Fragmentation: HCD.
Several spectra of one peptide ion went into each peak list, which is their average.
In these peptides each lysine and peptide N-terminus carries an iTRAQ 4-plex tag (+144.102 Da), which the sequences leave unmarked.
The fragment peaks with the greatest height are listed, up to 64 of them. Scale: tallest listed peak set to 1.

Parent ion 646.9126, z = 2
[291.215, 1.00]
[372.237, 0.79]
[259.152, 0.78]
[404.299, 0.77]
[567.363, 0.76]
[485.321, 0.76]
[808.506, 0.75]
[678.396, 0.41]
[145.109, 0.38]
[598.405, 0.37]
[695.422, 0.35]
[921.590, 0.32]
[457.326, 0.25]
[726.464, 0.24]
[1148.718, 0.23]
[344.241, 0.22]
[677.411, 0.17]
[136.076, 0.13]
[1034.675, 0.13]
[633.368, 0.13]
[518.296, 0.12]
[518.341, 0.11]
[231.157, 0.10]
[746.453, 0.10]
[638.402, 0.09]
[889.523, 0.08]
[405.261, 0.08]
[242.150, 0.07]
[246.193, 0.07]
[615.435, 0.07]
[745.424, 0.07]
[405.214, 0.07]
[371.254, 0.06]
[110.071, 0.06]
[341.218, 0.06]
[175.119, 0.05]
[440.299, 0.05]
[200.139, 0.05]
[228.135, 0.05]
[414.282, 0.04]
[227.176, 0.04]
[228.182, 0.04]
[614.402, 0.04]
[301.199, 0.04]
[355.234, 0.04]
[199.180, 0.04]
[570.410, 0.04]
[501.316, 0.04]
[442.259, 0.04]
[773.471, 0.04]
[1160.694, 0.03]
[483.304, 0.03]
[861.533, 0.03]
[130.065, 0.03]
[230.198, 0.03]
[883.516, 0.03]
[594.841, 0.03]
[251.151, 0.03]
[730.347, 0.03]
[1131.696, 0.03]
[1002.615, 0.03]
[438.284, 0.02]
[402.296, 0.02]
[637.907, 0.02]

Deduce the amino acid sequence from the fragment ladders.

The precursor at m/z 646.9126 with charge 2+ has a neutral mass of 1291.811 Da.

Starting from water plus a proton (19.018), the y series reads from the C-terminus:
y1 291.215: +272.197 = K(+144.10)
y2 404.299: +113.084 = L/I
y3 567.363: +163.064 = Y
y4 695.422: +128.059 = Q
y5 808.506: +113.084 = L/I
y6 921.590: +113.084 = L/I
y7 1034.675: +113.085 = L/I
Interval from the last y ion to the full peptide (MH+): 258.14 = N with the terminal +144.10

b series, N-terminal residue first, counted from a proton (1.007):
b1 259.152: +258.145 = N with the terminal +144.10
b2 372.237: +113.085 = L/I
b3 485.321: +113.084 = L/I
b4 598.405: +113.084 = L/I
b5 726.464: +128.059 = Q
b6 889.523: +163.059 = Y
b7 1002.615: +113.092 = L/I
The last b ion falls 272.19 short of MH+ minus water, which corresponds to K(+144.10)

matched_peptide = NIILQYLK; calculated_mass = 1291.811 Da. The masses do not tell L from I, so that choice is not read from the ladders.

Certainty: secure, 99%
Ion assignments: 136.08: imm(Y), 145.11: tag ion, 199.18: int II-CO, 227.18: int II, 231.16: a1, 242.15: int LQ, 259.15: b1, 291.22: y1, 344.24: a2, 355.23: int ILQ, 372.24: b2, 404.30: y2, 405.21: int LQY, 457.33: a3, 485.32: b3, 518.30: int ILQY, 567.36: y3, 570.41: a4, 598.41: b4, 637.91: precursor-H2O^2, 638.40: precursor-NH3^2, 677.41: y4-H2O, 678.40: y4-NH3, 695.42: y4, 726.46: b5, 808.51: y5, 861.53: a6, 889.52: b6, 921.59: y6, 1002.62: b7, 1034.68: y7